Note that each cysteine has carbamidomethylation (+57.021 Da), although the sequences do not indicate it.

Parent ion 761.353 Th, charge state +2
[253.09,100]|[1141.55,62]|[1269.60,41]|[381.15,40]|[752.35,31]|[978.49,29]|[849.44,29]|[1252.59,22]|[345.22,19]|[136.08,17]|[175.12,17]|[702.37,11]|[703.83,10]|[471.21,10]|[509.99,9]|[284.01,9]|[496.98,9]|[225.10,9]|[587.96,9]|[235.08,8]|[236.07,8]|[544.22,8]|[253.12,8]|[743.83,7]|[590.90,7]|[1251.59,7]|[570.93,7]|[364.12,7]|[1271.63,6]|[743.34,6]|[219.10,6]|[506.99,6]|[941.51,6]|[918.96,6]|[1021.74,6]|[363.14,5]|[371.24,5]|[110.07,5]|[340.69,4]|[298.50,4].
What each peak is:
mz,ion
175.12,y1
345.22,y3
702.37,y6
849.44,y7
978.49,y8
1141.55,y9
1269.60,y10
703.83,y11^2+
253.09,b2
381.15,b3
544.22,b4
1251.59,y10-H2O
1252.59,y10-NH3
235.08,b2-H2O
363.14,b3-H2O
364.12,b3-NH3
225.10,a2
752.35,prec-H2O^2+
110.07,immonium H
136.08,immonium Y
Leading candidate: DHQYQ[+0.9840]FLEDAVR [very strong]
Theoretical neutral mass: 1520.6896 Da
Bond coverage: 8 of 11
Source protein: Transcription intermediary factor 1-beta (TRIM28, Q13263)
Protein positions: 239-250
Species: Homo sapiens

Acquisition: Sample from Homo sapiens. The protease used was trypsin. Acquired with HCD fragmentation.